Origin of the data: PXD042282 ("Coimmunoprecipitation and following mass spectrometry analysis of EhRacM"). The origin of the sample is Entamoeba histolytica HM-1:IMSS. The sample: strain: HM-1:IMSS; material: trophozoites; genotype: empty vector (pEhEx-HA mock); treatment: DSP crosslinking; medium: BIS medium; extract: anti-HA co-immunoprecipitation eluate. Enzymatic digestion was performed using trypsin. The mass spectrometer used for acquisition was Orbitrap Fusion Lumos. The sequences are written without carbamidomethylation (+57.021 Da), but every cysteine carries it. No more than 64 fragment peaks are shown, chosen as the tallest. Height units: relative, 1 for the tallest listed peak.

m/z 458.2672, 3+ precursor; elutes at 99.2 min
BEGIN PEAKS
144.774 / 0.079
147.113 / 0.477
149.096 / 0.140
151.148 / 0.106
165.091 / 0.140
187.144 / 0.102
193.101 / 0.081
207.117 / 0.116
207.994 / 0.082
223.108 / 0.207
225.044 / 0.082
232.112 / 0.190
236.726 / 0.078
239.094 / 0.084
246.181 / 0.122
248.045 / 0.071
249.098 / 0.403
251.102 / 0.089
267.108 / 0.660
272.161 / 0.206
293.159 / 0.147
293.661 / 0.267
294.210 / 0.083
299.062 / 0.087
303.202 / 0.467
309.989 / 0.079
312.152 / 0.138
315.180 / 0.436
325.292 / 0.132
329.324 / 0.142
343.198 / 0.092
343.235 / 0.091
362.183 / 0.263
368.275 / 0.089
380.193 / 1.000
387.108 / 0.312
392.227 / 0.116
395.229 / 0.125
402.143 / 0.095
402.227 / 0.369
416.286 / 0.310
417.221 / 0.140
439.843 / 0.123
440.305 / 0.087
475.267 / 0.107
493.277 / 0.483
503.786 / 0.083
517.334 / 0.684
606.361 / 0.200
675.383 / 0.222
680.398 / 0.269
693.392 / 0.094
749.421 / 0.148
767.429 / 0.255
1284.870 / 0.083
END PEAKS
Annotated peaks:
147.113  y(1)
246.181  y(2)
303.202  y(3)
416.286  y(4)
517.334  y(5)
680.398  y(6)
767.429  y(7)
267.108  b(2)
380.193  b(3)
493.277  b(4)
606.361  b(5)
693.392  b(6)
749.421  y(7)-H2O
249.098  b(2)-H2O
362.183  b(3)-H2O
475.267  b(4)-H2O
675.383  b(6)-H2O
223.108  int(SY-CO)
251.102  int(SY)
272.161  int(TLG)
Best hit: EHILLSYTLGVK
Match probability: 0.99
Modifications: none
Theoretical neutral mass: 1371.7762 Da
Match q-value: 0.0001
Neutral mass: 1371.780 Da